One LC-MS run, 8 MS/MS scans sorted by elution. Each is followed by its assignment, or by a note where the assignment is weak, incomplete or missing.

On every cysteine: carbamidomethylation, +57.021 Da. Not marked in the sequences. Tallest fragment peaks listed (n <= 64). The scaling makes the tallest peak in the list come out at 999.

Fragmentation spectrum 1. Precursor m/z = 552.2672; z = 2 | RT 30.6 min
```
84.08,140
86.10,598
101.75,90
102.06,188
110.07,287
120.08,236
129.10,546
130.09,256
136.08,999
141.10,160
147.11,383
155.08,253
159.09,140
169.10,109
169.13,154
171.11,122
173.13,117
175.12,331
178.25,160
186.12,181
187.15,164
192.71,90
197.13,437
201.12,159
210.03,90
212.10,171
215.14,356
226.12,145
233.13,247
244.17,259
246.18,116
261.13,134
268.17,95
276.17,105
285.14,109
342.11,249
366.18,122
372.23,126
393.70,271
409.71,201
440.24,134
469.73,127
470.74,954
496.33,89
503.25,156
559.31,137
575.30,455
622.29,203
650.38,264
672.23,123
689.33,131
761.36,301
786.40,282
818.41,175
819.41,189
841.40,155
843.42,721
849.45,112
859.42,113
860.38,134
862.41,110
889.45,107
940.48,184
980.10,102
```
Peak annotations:
- y1 +R, 175.12
- y2 +T, 276.17
- y4 +PW(ox), 575.30
- y6 +PN, 786.40
- y6++, 393.70
- y7 +G, 843.42
- y8 +P, 940.48
- y8++, 470.74
- b2 +YP, 261.13
- a2, 233.13
- internal PGPN, 366.18
- immonium Y, 136.08
- immonium W, 159.09
Call: YPGPNPW(ox)TR
Chance of being right: 0.70

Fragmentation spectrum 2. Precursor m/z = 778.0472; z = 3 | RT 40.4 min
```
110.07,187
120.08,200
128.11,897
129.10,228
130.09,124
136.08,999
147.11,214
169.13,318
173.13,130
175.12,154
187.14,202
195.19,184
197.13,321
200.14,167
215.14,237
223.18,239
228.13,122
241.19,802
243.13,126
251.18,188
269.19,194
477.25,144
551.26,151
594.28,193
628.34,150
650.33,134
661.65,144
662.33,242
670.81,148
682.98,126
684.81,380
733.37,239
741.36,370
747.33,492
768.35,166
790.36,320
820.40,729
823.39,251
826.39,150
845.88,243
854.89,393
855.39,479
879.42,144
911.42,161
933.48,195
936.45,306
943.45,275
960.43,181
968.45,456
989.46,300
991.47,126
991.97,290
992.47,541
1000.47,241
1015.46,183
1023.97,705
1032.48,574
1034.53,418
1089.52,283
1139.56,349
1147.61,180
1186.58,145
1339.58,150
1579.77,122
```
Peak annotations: -
Call: none found

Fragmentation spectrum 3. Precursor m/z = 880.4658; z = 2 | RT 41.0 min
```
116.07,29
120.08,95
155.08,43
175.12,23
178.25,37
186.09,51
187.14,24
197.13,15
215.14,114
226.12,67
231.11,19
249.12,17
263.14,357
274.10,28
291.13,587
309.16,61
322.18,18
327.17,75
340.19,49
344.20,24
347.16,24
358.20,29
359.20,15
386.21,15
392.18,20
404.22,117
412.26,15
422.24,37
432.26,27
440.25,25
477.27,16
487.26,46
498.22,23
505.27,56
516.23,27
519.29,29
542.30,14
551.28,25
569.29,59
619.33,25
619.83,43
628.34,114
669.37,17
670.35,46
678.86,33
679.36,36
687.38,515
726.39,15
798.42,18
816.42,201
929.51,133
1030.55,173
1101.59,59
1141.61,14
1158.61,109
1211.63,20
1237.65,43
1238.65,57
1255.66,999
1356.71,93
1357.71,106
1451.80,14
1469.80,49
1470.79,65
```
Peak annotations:
- y1 +R, 175.12
- y4 +GTV, 432.26
- y5 +S, 519.29
- y7 +PA, 687.38
- y8 +E, 816.42
- y9 +I, 929.51
- y10 +T, 1030.55
- y11 +A, 1101.59
- y12 +G, 1158.61
- y13 +P, 1255.66
- y13++, 628.34
- y14 +T, 1356.71
- y14++, 678.86
- y15 +L, 1469.80
- b2 +FE(me), 291.13
- b3 +L, 404.22
- b4 +T, 505.27
- y7-H2O, 669.37
- y7-NH3, 670.35
- y8-H2O, 798.42
- y13-H2O, 1237.65
- y13-NH3, 1238.65
- y13-H2O++, 619.33
- y15-H2O, 1451.80
- y15-H2O++, 726.39
- b3-H2O, 386.21
- b4-H2O, 487.26
- a2, 263.14
- a4, 477.27
- internal PG, 155.08
- internal LT-CO, 187.14
- internal LT-H2O, 197.13
- internal LT, 215.14
- internal PGA, 226.12
- internal IEP-H2O, 322.18
- internal TPGA, 327.17
- internal IEP, 340.19
- internal E(me)LT, 358.20
- internal PGATI, 440.25
- internal PGATIE, 569.29
- immonium F, 120.08
- y14++ isotope, 679.36
- y14 isotope, 1357.71
- y15 isotope, 1470.79
Call: FE(me)LTPGATIEPASGTVR
Chance of being right: 0.90

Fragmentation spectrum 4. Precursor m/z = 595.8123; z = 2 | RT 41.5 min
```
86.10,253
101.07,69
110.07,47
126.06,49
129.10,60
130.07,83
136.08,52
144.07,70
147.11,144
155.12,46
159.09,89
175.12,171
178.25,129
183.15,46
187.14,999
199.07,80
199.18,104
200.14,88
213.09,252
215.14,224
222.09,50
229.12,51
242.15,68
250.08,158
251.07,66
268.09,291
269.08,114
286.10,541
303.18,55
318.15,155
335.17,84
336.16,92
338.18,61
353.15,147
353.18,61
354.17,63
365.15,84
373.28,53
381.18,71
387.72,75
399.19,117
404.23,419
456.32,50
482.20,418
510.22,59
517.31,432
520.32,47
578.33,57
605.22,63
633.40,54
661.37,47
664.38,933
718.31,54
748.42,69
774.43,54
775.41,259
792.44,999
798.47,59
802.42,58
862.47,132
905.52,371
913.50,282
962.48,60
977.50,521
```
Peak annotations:
- y1 +R, 175.12
- y2 +Q, 303.18
- y3 +T, 404.23
- y4 +I, 517.31
- y5 +F, 664.38
- y6 +Q, 792.44
- y7 +I, 905.52
- b2 +(ac)-EN, 286.10
- b3 +I, 399.19
- y6-H2O, 774.43
- y6-NH3, 775.41
- y6-H2O++, 387.72
- b2-H2O, 268.09
- b2-NH3, 269.08
- b3-H2O, 381.18
- b4-NH3, 510.22
- a1, 144.07
- internal IT-CO, 187.14
- internal IT, 215.14
- internal IQ, 242.15
- immonium L/I, 86.10
- immonium Q, 101.07
Call: (ac)-ENIQFITQR
Chance of being right: 0.80

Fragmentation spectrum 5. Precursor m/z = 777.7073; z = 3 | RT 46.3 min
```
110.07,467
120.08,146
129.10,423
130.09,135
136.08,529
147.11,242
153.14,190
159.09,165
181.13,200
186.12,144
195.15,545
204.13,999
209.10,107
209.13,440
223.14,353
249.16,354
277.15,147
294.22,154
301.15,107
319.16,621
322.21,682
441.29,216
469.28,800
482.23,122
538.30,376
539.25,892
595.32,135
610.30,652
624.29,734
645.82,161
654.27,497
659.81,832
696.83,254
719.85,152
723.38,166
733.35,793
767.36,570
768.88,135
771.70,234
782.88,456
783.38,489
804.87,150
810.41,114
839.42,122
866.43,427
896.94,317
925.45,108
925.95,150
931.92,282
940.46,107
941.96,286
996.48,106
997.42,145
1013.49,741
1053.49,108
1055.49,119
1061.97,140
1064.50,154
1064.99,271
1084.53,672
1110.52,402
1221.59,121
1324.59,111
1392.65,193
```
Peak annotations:
- y1 +K, 147.11
- y13++, 719.85
- y17++, 941.96
- y20++ +VAN(deam), 1084.53
- y1-H2O, 129.10
- y1-NH3, 130.09
- precursor-H2O+++, 771.70
- immonium H, 110.07
- immonium F, 120.08
- immonium Y, 136.08
Call: YVAN(deam)PPHIGVEIEANFTDDTK
Chance of being right: 0.40
Also possible: TATNM(ox)VNNFQETVKIYEQGK (0.05)

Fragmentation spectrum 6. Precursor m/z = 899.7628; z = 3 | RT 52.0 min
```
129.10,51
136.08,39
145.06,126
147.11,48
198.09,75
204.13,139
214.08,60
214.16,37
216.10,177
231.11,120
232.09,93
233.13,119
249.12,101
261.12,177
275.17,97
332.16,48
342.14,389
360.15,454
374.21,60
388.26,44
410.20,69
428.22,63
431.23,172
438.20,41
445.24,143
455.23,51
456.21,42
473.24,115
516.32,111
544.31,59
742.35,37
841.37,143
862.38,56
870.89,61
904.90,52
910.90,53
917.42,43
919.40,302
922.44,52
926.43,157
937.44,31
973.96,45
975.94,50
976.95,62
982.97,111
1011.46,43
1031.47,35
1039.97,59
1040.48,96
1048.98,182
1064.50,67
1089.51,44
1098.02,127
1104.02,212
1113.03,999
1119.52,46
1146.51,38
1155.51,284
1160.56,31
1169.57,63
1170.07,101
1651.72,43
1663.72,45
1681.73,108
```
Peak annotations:
- y1 +K, 147.11
- y2 +G, 204.13
- y3 +A, 275.17
- y4 +I, 388.26
- y16, 1681.73
- y16++, 841.37
- y18++ +GL, 926.43
- y19++ +I, 982.97
- y20++ +Y, 1064.50
- y21++ +P, 1113.03
- y22++ +I, 1169.57
- b2 +SG, 145.06
- b3 +S, 232.09
- b4 +Q, 360.15
- b5 +I, 473.24
- y1-H2O, 129.10
- y16-H2O, 1663.72
- y18-H2O++, 917.42
- y19-H2O++, 973.96
- y21-H2O++, 1104.02
- y22-H2O++, 1160.56
- b3-H2O, 214.08
- b4-H2O, 342.14
- b5-H2O, 455.23
- b5-NH3, 456.21
- a4, 332.16
- a5, 445.24
- internal SQ-H2O, 198.09
- internal SQ, 216.10
- internal PY-CO, 233.13
- internal PY, 261.12
- internal IPY, 374.21
- internal PYIG, 431.23
- internal PYIGL, 544.31
- immonium Y, 136.08
- y22++ isotope, 1170.07
Call: SGSQIPYIGLPVSSSAYQAYSDIAGK, carrying a calcium ion in place of two protons (+37.947 Da) at an undetermined site
Chance of being right: 0.20
Also possible: SGSQIPYLGLPVSSSAYQAYSDIAGK + a calcium ion in place of two protons (+37.947 Da) (site open) (0.20)
The sequence fits with Ile and with Leu.

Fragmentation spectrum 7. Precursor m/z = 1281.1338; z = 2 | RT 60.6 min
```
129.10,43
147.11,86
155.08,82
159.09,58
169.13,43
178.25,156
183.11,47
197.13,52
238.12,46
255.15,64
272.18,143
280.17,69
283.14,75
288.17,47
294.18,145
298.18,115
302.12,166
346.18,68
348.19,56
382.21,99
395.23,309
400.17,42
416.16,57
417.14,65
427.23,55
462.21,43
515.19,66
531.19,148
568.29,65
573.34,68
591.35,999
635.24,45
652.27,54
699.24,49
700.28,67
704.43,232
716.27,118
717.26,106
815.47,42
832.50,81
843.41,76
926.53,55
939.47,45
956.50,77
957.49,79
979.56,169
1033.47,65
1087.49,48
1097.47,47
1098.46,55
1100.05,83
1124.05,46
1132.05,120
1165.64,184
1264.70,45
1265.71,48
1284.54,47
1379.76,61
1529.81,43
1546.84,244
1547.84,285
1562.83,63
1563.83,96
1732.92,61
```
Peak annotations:
- y1 +K, 147.11
- y2 +F, 294.18
- y3 +T, 395.23
- y5 +PV, 591.35
- y6 +L, 704.43
- y7 +Q, 832.50
- y8 +F, 979.56
- y9 +W, 1165.64
- y10 +V, 1264.70
- y13 +PAN, 1546.84
- y1-H2O, 129.10
- y5-H2O, 573.34
- y7-NH3, 815.47
- y13-NH3, 1529.81
- a2, 272.18
- internal PG, 155.08
- internal PV-CO, 169.13
- internal PV, 197.13
- internal PVT-H2O, 280.17
- internal GQP, 283.14
- internal PVT, 298.18
- internal PGM(ox), 302.12
- internal VTF, 348.19
- internal PANV, 382.21
- internal PGM(ox)N, 416.16
- internal WFQ, 462.21
- internal PGM(ox)NN(deam), 531.19
- internal PANVW, 568.29
- immonium W, 159.09
- y10 isotope, 1265.71
- y13 isotope, 1547.84
Call: WIPGM(ox)NN(deam)GQPANVWFQLPVTFK
Chance of being right: 0.35
Also possible: WIPGM(ox)NNGQPAN(deam)VWFQLPVTFK (0.15); WIPGM(ox)NNGQ(deam)PANVWFQLPVTFK (0.15); WIPGM(ox)N(deam)NGQPANVWFQLPVTFK (0.10)
These differ only in where the modification sits.

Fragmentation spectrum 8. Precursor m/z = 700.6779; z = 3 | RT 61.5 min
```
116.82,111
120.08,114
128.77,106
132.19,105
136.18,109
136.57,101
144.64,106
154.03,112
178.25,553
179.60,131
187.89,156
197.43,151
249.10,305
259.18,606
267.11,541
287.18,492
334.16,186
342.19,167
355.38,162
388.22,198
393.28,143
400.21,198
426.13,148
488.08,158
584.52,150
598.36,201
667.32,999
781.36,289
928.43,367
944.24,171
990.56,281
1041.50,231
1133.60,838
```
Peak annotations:
- y7, 667.32
- y7++, 334.16
- y8 +N, 781.36
- y9 +F, 928.43
- b2 +(+26)-FL, 287.18
- b3 +T, 388.22
- b5 +PL, 598.36
- a2, 259.18
- internal PLM, 342.19
- immonium F, 120.08
Call: (+26)-FLTPLMSENIFNPGGDHGK
Chance of being right: 0.40

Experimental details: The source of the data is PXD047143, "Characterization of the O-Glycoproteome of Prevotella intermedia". Sample origin: Prevotella intermedia ATCC 25611 = DSM 20706. The sample: strain: ATCC 25611. Digestion of the proteins employed trypsin. Spectrometer: Orbitrap Fusion Lumos.